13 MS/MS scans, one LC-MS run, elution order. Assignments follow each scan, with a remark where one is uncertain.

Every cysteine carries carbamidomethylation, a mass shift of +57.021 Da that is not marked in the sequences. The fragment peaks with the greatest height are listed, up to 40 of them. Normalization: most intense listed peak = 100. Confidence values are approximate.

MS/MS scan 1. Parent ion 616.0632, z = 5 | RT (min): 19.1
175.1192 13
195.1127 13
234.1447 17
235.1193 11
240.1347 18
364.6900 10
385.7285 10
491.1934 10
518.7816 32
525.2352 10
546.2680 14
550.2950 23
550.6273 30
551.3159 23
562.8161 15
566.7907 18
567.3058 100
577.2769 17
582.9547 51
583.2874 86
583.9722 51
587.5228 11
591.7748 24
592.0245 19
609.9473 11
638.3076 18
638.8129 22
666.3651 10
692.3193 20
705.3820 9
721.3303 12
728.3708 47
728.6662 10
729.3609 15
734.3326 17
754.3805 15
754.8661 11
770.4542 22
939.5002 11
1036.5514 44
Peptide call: EKDTDSTGS(ph)PDRDGMQPSPHEPPYHSK picked at isotope +1 40%; else EKDTDS(ph)TGSPDRDGMQPSPHEPPYHSK picked at isotope +1 10%; else EKDT(ph)DSTGSPDRDGMQPSPHEPPYHSK picked at isotope +1 5%
Ion assignments for the leading candidate: y2 234.1447, b2-H2O 240.1347, y6^2 364.6900, y9^2 546.2680, y11^2 638.3076, y11^2 isotope 638.8129, y18^3 692.3193, y6 728.3708

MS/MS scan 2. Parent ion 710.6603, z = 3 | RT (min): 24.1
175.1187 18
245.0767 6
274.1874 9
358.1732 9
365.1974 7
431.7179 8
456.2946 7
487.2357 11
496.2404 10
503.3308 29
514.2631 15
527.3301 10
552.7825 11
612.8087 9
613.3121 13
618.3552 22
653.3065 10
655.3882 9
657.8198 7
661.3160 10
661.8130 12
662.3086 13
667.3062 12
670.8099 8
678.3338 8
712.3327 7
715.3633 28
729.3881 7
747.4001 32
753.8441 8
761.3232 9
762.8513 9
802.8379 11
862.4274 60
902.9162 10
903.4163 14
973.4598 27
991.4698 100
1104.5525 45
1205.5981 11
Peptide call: KDSTST(ph)PNNLPPSMM(ox)TRR picked at isotope +1 15%; else KDSTST(ph)PNNLPPSM(ox)MTRR picked at isotope +1 15%; else KDS(ph)TSTPNNLPPSM(ox)MTRR picked at isotope +1 10%; else KDSTS(ph)TPNNLPPSM(ox)MTRR picked at isotope +1 5%
Ion assignments for the leading candidate: y1 175.1187, y8-H2O^2 487.2357, y8^2 496.2404, y9^2 552.7825, y11-H2O^2 657.8198, b13-H3PO4^2 661.3160, b13-H3PO4^2 isotope 661.8130, b13-H3PO4^2 2nd isotope 662.3086, y12^2 715.3633, y8-H2O 973.4598, y8 991.4698, y9 1104.5525

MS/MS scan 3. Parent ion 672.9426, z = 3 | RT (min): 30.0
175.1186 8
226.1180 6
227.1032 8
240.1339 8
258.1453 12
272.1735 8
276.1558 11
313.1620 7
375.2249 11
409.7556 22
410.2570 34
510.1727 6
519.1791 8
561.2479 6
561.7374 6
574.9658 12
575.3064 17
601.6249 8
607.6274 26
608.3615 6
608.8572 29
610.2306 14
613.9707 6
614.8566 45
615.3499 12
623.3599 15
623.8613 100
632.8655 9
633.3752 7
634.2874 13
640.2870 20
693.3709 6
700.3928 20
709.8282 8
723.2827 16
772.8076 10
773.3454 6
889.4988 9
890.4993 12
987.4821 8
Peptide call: S(ph)SRRSSS(ph)ELS(ph)PEVVEK 15%; else SS(ph)RRSSS(ph)ELS(ph)PEVVEK 10%; else S(ph)SRRS(ph)S(ph)SELSPEVVEK 5%; else SSRRSS(ph)S(ph)ELS(ph)PEVVEK 5%
Ion assignments for the leading candidate: y2-H2O 258.1453, y2 276.1558, b3-H3PO4 313.1620, y3 375.2249, b8-H2O^2 510.1727, b8^2 519.1791, b10-H3PO4^2 610.2306, prec-H3PO4^3 640.2870, y6 700.3928, b6-H2O 723.2827, b13-H3PO4^2 772.8076

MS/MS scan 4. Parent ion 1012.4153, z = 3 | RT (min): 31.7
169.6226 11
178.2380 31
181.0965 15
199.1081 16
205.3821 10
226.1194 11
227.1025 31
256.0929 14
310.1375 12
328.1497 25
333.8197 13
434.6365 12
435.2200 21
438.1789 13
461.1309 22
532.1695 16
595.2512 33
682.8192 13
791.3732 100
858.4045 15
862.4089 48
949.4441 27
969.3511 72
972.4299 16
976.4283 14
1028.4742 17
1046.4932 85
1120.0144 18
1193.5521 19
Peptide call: GS(ph)EPET(ph)PSEKVEGSN(deam)GAATPSAPVCGSGSK 30%; else GSEPET(ph)PSEKVEGSNGAAT(ph)PSAPVCGSGSK picked at isotope +1 10%
Ion assignments for the leading candidate: internal TP-H2O 181.0965, internal TP 199.1081, internal EP 227.1025, b3-H3PO4 256.0929, y5 435.2200, y6 595.2512, y8 791.3732, y9 862.4089, y10 949.4441, y11-H2O 1028.4742, y11 1046.4932

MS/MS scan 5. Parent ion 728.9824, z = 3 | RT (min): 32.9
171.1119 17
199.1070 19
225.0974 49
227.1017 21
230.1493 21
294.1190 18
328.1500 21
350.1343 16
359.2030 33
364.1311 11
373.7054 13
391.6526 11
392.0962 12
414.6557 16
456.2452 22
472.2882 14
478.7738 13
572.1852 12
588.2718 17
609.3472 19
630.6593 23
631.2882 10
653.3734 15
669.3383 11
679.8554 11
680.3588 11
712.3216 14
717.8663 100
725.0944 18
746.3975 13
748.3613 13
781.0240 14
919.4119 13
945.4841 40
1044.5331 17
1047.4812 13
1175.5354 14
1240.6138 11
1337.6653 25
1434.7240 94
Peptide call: not identified

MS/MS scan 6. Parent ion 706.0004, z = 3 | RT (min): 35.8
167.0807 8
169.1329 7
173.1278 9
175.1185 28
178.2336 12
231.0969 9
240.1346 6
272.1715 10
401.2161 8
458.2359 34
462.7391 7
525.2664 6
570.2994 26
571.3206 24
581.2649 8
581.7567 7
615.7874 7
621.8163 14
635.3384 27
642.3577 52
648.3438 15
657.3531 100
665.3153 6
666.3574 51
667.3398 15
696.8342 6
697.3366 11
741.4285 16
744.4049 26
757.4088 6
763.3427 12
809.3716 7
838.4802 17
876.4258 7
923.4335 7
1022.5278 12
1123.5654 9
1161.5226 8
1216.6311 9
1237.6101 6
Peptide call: EEKQEHLTDS(ph)PVALGPER picked at isotope +1 95%
Formula: C86H140N25O35P
Calculated mass: 2113.9681 Da
Organism: Mus musculus
Ion assignments: y1 175.1185, a2 231.0969, y3 401.2161, y4 458.2359, y5 571.3206, y6 642.3577, y7 741.4285, b6-H2O 763.3427, y8 838.4802, b7-H2O 876.4258, y10-H3PO4 1022.5278, y11-H3PO4 1123.5654

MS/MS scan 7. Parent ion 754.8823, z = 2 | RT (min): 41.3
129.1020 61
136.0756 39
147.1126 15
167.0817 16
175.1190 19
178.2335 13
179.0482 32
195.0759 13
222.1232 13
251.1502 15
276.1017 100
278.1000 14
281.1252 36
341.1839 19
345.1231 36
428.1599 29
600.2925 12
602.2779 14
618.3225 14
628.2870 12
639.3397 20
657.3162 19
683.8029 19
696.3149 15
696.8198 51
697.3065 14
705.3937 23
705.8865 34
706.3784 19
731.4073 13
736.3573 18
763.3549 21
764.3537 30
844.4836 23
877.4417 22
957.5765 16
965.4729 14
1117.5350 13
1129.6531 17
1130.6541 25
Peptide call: S(ph)PNTAILIKDEAR picked at isotope +1 85%
Formula: C61H107N18O24P
Calculated mass: 1506.7443 Da
Organism: Mus musculus
Ion assignments: b2-H3PO4 167.0817, y1 175.1190, b3-H3PO4 281.1252, y5 618.3225, prec-H3PO4^2 705.3937, y6 731.4073, y7 844.4836, y8 957.5765, y10 1129.6531, y10 isotope 1130.6541

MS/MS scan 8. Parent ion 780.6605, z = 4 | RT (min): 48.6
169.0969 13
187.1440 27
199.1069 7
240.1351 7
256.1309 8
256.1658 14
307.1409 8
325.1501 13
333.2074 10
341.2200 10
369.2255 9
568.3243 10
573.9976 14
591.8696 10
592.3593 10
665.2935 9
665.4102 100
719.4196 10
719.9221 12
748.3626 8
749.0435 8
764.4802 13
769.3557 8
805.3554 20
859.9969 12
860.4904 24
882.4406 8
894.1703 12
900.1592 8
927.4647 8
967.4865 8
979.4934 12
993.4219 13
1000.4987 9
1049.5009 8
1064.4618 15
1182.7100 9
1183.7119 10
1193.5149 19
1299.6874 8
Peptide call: PASS(ph)PPSQSASPVKPPSPGTPALHVPAKPPR 45%; else PASSPPSQSAS(ph)PVKPPSPGTPALHVPAKPPR 30%; else PASSPPSQS(ph)ASPVKPPSPGTPALHVPAKPPR 5%; else PASSPPS(ph)QSASPVKPPSPGTPALHVPAKPPR 5%
Organism: Mus musculus
Ion assignments for the leading candidate: b2 169.0969, b3 256.1309, b4-H3PO4 325.1501, y6^2 333.2074, y3 369.2255, y11^2 591.8696, y6 665.4102, y14^2 719.4196, y14^2 isotope 719.9221, y7 764.4802, y17^2 859.9969, y11 1182.7100, y11 isotope 1183.7119

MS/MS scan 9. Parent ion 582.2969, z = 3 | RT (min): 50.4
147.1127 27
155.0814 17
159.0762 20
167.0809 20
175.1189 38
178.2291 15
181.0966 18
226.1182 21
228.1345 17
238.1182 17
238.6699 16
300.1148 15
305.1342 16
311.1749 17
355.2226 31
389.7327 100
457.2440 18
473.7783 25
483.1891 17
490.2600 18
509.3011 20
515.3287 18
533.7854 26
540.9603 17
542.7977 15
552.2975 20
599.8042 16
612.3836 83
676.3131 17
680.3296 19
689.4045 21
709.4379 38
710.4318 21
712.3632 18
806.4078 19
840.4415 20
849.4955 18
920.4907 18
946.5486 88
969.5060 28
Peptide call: ASQGLATAPAS(ph)PPVLQR picked at isotope +1 75%
Ion assignments: b2 159.0762, y1 175.1189, y6^2 355.2226, y7-H3PO4^2 389.7327, b5 457.2440, y9-H3PO4^2 473.7783, y10-H3PO4^2 509.3011, y4 515.3287, y11-H2O^2 599.8042, y5 612.3836, y6 709.4379, y8-H3PO4 849.4955, y9-H3PO4 946.5486

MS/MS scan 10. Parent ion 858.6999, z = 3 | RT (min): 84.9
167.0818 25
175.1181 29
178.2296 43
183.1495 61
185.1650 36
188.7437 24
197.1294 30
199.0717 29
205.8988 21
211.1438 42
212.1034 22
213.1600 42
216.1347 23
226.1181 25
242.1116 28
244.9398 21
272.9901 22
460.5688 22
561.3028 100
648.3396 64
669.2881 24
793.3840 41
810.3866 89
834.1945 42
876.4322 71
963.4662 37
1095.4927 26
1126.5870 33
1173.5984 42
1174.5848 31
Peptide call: Y(ph)AYFN(deam)GCSSPTAPLSPMSPPGYK picked at isotope +1 25%; else YAYFNGCSS(ph)PTAPLSPMSPPGYK picked at isotope +2 20%; else YAY(ph)FNGCSSPTAPLSPMSPPGYK picked at isotope +2 10%; else YAYFNGCS(ph)SPTAPLSPMSPPGYK picked at isotope +2 5%
Ion assignments for the leading candidate: y5 561.3028, y6 648.3396, y8 876.4322, y9 963.4662, y11 1173.5984

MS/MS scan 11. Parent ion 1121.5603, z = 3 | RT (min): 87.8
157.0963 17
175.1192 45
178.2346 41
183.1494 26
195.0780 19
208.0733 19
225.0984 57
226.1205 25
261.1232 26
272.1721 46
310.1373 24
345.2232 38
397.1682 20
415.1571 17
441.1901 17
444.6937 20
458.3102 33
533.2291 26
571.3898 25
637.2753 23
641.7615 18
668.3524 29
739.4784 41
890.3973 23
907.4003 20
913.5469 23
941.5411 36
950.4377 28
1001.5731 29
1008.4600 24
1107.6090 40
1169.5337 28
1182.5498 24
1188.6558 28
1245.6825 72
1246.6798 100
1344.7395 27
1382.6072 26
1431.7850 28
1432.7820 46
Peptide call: SHPSLSTTNQQMS(ph)PIIQSVGSTSSSPALLGIR picked at isotope +1 30%; else SHPSLS(ph)TTNQQMSPIIQSVGSTSSSPALLGIR picked at isotope +1 15%; else SHPS(ph)LSTTNQQMSPIIQSVGSTSSSPALLGIR picked at isotope +1 15%; else SHPSLST(ph)TNQQMSPIIQSVGSTSSSPALLGIR picked at isotope +1 10%
Ion assignments for the leading candidate: y1 175.1192, b2 225.0984, y3 345.2232, y4 458.3102, y5 571.3898, y7 739.4784, y9 913.5469, y12 1188.6558, y13 1245.6825, y13 isotope 1246.6798, y14 1344.7395, y15 1431.7850, y15 isotope 1432.7820

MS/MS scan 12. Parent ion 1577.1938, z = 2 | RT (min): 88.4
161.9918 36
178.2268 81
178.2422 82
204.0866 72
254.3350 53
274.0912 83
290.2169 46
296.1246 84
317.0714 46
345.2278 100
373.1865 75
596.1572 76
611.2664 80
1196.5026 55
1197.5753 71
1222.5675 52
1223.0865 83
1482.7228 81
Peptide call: SDS(ph)PEIPFQAATGSSDGLDSSSSGNSFVGLR picked at isotope +1 45%; else S(ph)DSPEIPFQAATGSSDGLDSSSSGNSFVGLR picked at isotope +1 15%
Ion assignments for the leading candidate: y3 345.2278, internal PFQ 373.1865, b5 596.1572, b6-H3PO4 611.2664, y12 1197.5753, y25^2 1222.5675, y15 1482.7228

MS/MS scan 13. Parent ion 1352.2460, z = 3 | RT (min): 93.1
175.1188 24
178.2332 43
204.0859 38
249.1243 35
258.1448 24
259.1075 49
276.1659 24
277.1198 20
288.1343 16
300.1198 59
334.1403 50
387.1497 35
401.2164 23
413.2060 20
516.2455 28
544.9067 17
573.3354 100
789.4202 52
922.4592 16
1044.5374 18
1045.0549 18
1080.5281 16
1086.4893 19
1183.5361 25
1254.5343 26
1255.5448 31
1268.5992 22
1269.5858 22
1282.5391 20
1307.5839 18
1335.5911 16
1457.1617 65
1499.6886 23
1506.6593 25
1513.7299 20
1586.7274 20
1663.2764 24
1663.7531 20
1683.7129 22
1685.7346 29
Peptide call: EFGIS(ph)PSDIPFSQGGGSRPDLSPSYDYDDFS(ph)PSITR picked at isotope +1 20%; else EFGISPSDIPFSQGGGSRPDLS(ph)PSYDYDDFS(ph)PSITR picked at isotope +1 10%; else EFGISPSDIPFSQGGGSRPDLSPSYDY(ph)DDFS(ph)PSITR picked at isotope +1 5%
Ion assignments for the leading candidate: y1 175.1188, a2 249.1243, b2-H2O 259.1075, y2 276.1659, b2 277.1198, internal PSD 300.1198, b3 334.1403, internal PSDI 413.2060, b5-H3PO4 516.2455, y5 573.3354, y7-H3PO4 789.4202

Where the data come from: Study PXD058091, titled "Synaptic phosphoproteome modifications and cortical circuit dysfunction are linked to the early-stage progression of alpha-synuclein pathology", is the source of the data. Sample species: Mus musculus. Cortex homogenized in ammonium bicarbonate with inhibitors, acetone precipitated, reduced/alkylated (iodoethanol), barocycler trypsin digestion, C18 desalting, PolyMAC phosphopeptide enrichment; nanoLC C18 160-min gradient, Orbitrap Fusion Lumos DDA HCD. Recorded for this sample: strain: C57; material: sensorimotor cortex homogenate; treatment: monomeric alpha-synuclein (control); time: 3 months post-injection; extract: phosphopeptide enrichment (PolyMAC). Peptides were produced with trypsin as the protease. MS2 spectra: HCD, acquired on Orbitrap Fusion Lumos.